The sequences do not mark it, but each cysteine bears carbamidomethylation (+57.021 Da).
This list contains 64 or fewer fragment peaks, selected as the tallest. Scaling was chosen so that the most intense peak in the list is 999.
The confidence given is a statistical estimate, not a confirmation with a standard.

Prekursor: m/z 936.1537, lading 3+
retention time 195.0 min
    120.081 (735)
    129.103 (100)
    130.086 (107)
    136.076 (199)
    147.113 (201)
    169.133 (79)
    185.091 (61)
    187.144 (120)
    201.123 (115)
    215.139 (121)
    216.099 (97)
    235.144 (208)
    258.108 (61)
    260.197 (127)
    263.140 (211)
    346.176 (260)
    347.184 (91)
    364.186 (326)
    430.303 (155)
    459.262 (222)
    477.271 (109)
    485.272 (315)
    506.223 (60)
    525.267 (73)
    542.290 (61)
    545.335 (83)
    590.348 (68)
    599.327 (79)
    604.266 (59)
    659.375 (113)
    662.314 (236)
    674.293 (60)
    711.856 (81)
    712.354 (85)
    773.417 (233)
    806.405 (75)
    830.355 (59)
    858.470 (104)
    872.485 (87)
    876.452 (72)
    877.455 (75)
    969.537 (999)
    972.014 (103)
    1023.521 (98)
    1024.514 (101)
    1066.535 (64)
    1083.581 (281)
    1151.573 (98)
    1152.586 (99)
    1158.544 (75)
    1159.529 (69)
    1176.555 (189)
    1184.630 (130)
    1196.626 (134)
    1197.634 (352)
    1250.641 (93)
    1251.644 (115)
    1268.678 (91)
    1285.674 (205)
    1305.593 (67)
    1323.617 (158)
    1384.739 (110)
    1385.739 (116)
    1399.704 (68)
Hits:
1. VYTILNDDGGQFVVTTNPVNNDGILK (90%)
Elemental formula: C124H196N32O42 | Calculated mass: 2805.4185 Da | Precursor mass error: +7.4 ppm | Backbone bonds with an ion: 18 of 25 | Species: Homo sapiens | Neutral mass: 2805.439 Da
Assignments: 147.113 = y1 | 260.197 = y2 | 187.144 = y3^2 | 430.303 = y4 | 545.335 = y5 | 659.375 = y6 | 773.417 = y7 | 872.485 = y8 | 969.537 = y9 | 485.272 = y9^2 | 1083.581 = y10 | 542.290 = y10^2 | 1184.630 = y11 | 1285.674 = y12 | 1384.739 = y13 | 263.140 = b2 | 364.186 = b3 | 477.271 = b4 | 1176.555 = b11 | 1323.617 = b12 | 129.103 = y1-H2O | 130.086 = y1-NH3 | 346.176 = b3-H2O | 459.262 = b4-H2O | 1158.544 = b11-H2O | 1159.529 = b11-NH3 | 235.144 = a2 | 201.123 = VT internal | 215.139 = TI internal | 216.099 = TN internal | 120.081 = imm. F | 136.076 = imm. Y | 1385.739 = y13 13C

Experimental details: The sample under study is from Homo sapiens. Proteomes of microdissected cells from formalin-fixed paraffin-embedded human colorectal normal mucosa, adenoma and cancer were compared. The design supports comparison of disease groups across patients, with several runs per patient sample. Conditions of this sample: material: colorectal tissue, microdissected cells (FFPE); clinical group: adenoma. MS/MS fragmentation: HCD.